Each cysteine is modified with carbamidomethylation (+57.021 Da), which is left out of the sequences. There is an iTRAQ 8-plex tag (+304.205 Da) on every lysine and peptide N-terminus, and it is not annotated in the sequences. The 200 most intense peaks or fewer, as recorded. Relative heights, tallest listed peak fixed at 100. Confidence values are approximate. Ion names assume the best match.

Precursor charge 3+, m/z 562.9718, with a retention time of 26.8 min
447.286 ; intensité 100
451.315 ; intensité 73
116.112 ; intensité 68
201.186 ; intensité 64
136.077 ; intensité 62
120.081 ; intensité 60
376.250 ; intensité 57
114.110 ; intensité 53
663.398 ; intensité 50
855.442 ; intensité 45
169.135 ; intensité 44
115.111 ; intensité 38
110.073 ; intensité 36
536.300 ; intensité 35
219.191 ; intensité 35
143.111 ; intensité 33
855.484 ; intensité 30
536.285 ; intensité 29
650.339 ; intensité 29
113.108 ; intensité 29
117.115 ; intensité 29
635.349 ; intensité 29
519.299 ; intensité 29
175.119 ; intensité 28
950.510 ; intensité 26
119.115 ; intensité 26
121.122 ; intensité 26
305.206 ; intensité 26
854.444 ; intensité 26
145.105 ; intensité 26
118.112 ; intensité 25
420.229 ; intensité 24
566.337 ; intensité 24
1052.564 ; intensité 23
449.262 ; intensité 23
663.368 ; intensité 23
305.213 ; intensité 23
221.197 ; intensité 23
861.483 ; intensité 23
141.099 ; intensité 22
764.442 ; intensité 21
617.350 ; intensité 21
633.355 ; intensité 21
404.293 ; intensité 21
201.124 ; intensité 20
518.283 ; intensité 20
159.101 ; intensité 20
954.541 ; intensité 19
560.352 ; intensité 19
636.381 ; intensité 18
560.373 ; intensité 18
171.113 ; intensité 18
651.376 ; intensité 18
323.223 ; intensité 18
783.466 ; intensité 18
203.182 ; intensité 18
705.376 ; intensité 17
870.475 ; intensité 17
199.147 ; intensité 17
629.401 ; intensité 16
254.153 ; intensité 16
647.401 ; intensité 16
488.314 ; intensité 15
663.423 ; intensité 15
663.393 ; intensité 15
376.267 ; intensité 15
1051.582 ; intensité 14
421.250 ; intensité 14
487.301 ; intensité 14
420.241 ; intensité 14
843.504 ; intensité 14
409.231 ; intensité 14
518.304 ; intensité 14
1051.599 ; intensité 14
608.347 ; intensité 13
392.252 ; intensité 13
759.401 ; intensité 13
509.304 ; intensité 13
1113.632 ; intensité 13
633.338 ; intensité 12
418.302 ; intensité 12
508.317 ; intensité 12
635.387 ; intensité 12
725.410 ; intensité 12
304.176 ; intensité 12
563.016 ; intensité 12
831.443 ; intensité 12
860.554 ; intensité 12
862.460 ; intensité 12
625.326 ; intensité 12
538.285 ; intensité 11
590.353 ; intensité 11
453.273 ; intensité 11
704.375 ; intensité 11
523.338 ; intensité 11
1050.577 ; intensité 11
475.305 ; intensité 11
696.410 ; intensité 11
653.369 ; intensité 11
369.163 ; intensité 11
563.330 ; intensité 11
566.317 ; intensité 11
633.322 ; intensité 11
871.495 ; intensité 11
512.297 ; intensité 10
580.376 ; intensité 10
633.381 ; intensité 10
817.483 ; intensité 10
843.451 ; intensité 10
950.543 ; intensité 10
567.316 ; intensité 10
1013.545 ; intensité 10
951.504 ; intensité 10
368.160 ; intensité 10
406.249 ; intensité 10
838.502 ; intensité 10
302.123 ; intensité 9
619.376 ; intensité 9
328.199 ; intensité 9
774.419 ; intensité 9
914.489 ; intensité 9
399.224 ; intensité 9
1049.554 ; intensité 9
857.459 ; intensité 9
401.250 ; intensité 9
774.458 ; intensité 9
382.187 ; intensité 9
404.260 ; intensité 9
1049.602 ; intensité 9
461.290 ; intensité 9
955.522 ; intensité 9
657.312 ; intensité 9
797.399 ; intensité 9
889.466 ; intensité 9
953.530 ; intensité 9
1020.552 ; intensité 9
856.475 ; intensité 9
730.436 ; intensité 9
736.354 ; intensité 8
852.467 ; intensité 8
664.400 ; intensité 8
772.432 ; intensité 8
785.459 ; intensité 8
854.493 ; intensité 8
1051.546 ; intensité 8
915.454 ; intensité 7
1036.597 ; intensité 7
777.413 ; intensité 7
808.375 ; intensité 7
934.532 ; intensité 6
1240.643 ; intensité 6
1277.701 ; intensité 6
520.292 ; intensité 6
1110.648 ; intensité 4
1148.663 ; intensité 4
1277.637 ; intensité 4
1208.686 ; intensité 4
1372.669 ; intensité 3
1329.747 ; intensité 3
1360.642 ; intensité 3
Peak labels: y1 +R = 175.119, y3 +HS = 399.224, y4 +L = 512.297, y6 +LA = 696.410, y7 +S = 783.466, y8 +S = 870.475, y12 = 1240.643, b1 +A = 376.250, b2 +A = 447.286, b3 +A = 518.304, b4 +D = 633.355, b5 +A = 704.375, b6 +L = 817.483, y3-NH3 = 382.187, y5-NH3 = 566.317, y8-H2O = 852.467, y10-H2O = 1036.597, y10-NH3^2 = 519.299, imm H = 110.073, whole tag = 305.213, reporter ion = 113.108, reporter ion = 114.110, reporter ion = 115.111, reporter ion = 116.112, reporter ion = 117.115, reporter ion = 118.112, reporter ion = 119.115, reporter ion = 121.122
Possible identities:
  AAADALSSLALHSR [99%]
Modifications: only the fixed ones; Formula: C65[13C]7H123N22[15N]O23; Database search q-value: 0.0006; Precursor neutral mass: 1685.894 Da

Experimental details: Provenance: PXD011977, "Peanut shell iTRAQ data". Sample species: Arachis hypogaea. Recorded for this sample: run type: fraction series; material: shell; extract: high-pH reversed-phase peptide fraction; itraq channels: mixed treatment conditions. Enzymatic digestion was performed using trypsin. Instrument for these spectra: TripleTOF 5600.